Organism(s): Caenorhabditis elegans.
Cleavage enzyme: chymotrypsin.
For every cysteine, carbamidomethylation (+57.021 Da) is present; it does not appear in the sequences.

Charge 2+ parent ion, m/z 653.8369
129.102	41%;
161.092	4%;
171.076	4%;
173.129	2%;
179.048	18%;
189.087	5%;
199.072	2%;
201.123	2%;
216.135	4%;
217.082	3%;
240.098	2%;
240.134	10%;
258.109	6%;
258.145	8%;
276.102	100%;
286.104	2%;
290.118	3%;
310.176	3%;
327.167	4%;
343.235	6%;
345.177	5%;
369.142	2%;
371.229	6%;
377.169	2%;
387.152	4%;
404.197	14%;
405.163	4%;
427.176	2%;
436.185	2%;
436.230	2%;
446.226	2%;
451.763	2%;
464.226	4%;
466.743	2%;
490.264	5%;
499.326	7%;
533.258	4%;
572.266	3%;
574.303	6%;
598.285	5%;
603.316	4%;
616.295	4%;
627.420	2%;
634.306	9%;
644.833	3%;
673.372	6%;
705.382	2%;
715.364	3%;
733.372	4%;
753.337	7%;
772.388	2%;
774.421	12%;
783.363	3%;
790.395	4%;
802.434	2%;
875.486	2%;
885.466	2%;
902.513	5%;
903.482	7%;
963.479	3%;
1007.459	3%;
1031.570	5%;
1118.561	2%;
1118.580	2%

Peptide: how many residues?
Residues: 12.

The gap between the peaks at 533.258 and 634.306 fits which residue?
The residue matching the gap of 101.048 is threonine (T), residue mass 101.048.

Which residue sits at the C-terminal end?
That is cysteine (C).

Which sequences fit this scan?
TSSEKTVGIKPC (almost certain, 99%)

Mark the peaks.
161.092: a(2) | 171.076: b(2)-18 | 173.129: int. TV-28 | 179.048: y(1) | 189.087: b(2) | 199.072: int. SE-18 | 201.123: int. TV | 217.082: int. SE | 240.134: int. EK-18 | 258.109: b(3)-18 | 258.145: int. EK | 276.102: y(2) | 327.167: int. SEK-18 | 345.177: int. SEK | 371.229: int. TVGI | 377.169: a(4) | 387.152: b(4)-18 | 404.197: y(3) | 405.163: b(4) | 446.226: int. SEKT | 451.763: y(8)(2+) | 533.258: b(5) | 574.303: y(5) | 603.316: y(11)(2+) | 616.295: b(6)-18 | 634.306: b(6) | 644.833: precursor-18(2+) | 673.372: y(6) | 705.382: a(7) | 715.364: b(7)-18 | 733.372: b(7) | 772.388: b(8)-18 | 774.421: y(7) | 790.395: b(8) | 875.486: a(9) | 885.466: b(9)-18 | 902.513: y(8) | 903.482: b(9) | 1031.570: b(10) | 1118.580: y(10)

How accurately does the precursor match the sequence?
Computed m/z 653.8372, giving -0.5 ppm error.

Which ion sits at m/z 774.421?
The peak at m/z 774.421 is the ion y(7), which here means the last 7 residues (TVGIKPC), charge 1+.

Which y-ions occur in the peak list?
y1, y2, y3, y5, y6, y7, y8, y10 and y11.

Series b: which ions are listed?
b2, b4, b5, b6, b7, b8, b9 and b10.